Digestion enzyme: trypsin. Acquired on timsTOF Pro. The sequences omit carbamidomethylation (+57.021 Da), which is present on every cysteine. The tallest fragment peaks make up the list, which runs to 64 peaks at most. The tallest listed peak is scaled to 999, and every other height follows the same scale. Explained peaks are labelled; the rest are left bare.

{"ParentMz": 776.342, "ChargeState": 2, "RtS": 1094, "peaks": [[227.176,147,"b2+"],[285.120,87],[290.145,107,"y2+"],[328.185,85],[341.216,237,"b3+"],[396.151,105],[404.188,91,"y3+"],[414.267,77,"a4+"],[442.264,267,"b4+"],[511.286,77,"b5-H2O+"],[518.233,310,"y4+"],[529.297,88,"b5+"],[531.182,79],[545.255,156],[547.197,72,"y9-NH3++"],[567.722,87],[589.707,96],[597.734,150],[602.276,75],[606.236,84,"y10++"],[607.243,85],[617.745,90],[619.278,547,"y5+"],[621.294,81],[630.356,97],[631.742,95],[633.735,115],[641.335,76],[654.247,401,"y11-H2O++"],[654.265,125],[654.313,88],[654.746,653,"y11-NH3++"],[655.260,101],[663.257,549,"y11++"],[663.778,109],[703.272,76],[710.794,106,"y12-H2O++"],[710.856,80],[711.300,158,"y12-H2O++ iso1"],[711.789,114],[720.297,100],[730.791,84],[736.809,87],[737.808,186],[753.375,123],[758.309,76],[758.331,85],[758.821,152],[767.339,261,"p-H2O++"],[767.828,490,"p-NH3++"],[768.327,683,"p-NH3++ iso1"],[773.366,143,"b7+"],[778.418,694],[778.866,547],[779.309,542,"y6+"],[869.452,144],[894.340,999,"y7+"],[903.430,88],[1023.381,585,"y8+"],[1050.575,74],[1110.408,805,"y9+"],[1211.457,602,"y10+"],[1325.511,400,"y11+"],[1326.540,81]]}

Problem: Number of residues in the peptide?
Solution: Residue count: 13.

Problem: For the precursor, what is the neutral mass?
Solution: Result 1550.669 Da; calc: (m/z − 1.00728) × 2.

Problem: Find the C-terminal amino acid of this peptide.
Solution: It is arginine (R).

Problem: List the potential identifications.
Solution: {"LLNTSEDCTNNDR": "high"}

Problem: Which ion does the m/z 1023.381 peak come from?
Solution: m/z 1023.381 is labelled y8+, which refers to the last 8 residues (EDCTNNDR), charge 1+.

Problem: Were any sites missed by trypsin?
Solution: There are none.

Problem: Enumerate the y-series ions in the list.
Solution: y2, y3, y4, y5, y6, y7, y8, y9, y10 and y11.